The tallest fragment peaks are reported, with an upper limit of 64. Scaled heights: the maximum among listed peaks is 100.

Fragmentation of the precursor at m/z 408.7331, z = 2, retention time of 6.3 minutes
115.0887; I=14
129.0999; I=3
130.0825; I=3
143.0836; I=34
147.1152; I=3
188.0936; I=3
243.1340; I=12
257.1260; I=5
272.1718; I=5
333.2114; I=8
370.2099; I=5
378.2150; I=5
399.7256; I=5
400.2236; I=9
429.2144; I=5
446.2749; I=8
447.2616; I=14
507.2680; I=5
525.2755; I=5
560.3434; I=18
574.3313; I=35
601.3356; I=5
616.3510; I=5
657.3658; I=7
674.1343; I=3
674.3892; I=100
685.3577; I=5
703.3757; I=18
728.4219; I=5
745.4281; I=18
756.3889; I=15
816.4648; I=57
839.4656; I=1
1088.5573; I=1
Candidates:
#1 AANLNSVK, probability 0.99
Modifications: none
Formula: C34H61N11O12
Monoisotopic mass: 815.4501 Da
Mass error: +1.9 ppm
Measured neutral mass: 815.452 Da
Stretches of unproven order: S6-V7
Marked peaks: y6 (674.3892); precursor (816.4648); b2 (143.0836); y7 (745.4281); y5 (560.3434); a2 (115.0887); y4 (447.2616); precursor-NH3²⁺ (400.2236); y3 (333.2114); y6-NH3 (657.3658); precursor-H2O²⁺ (399.7256); b3 (257.1260); b4 (370.2099); int NLNS (429.2144); y1 (147.1152)

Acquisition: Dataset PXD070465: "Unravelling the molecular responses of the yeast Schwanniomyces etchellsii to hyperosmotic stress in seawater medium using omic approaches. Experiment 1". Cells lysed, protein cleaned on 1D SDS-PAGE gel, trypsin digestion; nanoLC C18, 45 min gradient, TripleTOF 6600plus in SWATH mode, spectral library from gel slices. Sample conditions: organism: Schwanniomyces etchellsii; strain: CECT 11406; material: yeast cells. Digestion was done with trypsin. Instrument = TripleTOF 6600+.